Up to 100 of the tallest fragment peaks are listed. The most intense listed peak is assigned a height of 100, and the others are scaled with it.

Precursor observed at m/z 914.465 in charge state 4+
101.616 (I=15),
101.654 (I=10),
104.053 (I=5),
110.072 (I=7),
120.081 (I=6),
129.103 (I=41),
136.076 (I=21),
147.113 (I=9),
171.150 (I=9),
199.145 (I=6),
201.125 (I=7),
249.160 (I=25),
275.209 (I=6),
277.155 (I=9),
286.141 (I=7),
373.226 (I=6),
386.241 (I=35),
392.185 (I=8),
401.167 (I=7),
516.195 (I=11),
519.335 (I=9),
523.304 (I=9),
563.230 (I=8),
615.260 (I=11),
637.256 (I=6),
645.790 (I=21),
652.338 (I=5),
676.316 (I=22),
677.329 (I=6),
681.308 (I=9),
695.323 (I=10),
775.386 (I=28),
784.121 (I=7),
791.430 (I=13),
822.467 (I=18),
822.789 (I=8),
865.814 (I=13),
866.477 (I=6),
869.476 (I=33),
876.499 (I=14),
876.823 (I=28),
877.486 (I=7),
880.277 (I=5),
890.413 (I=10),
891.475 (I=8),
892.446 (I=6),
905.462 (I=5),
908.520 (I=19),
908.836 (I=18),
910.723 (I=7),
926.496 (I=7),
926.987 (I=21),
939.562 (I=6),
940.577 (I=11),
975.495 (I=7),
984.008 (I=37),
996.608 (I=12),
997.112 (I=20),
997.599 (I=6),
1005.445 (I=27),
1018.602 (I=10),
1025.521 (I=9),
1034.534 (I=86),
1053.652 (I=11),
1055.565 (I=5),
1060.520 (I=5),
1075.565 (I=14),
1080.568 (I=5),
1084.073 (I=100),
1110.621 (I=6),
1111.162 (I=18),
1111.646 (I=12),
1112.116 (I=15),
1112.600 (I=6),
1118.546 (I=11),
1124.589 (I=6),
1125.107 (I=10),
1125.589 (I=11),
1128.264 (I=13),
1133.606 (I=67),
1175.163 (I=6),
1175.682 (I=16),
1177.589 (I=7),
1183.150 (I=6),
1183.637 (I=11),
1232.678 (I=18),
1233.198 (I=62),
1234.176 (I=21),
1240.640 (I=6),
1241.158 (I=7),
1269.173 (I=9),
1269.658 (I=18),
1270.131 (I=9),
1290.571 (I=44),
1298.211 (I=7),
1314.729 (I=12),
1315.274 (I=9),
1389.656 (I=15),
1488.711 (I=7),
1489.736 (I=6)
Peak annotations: 104.05: imm(M), 110.07: imm(H), 129.10: y1-H2O, 147.11: y1, 171.15: int VV-CO, 199.15: int VV, 201.13: y2-NH3, 286.14: int DLG, 373.23: int KML, 386.24: y4, 401.17: int DDLG, 523.30: y5, 563.23: b5, 645.79: b12^2, 652.34: y6, 676.32: b6, 695.32: b13^2, 775.39: b7, 791.43: y14^2, 869.48: y16^2, 890.41: b8, 926.99: y17^2, 975.50: y18-NH3^2, 984.01: y18^2, 1005.45: b9, 1025.52: y19-H2O^2, 1034.53: y19^2, 1075.57: y20-NH3^2, 1084.07: y20^2, 1124.59: y21-H2O^2, 1133.61: y21^2, 1183.15: y22^2, 1240.64: y23^2, 1269.17: y24^2, 1270.13: b24-H2O^2, 1290.57: b12, 1389.66: b13, 1488.71: b14
Top candidate: GMDKMLVDDLGDVVVTNDGVTILREMSVEHPAAK, near certain
Mods: none | Molecular formula: C155H260N42O53S3 | Monoisotopic mass: 3653.8103 Da | Measured neutral mass: 3653.831 Da | Order not fixed by the main ion series: G1-M5, G19-V20, T21-V28, P31-A33

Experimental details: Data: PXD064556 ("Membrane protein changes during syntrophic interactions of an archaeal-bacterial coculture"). Species in the dataset: Nitratidesulfovibrio vulgaris str. Hildenborough and Methanococcus maripaludis S2. The sample: treatment: monoculture; material: whole cells; medium: CCMA medium, anaerobic, 37 °C; time: stationary phase. Enzyme used for proteolysis: trypsin. Note that the data were acquired on Orbitrap Exploris 480 with HCD fragmentation.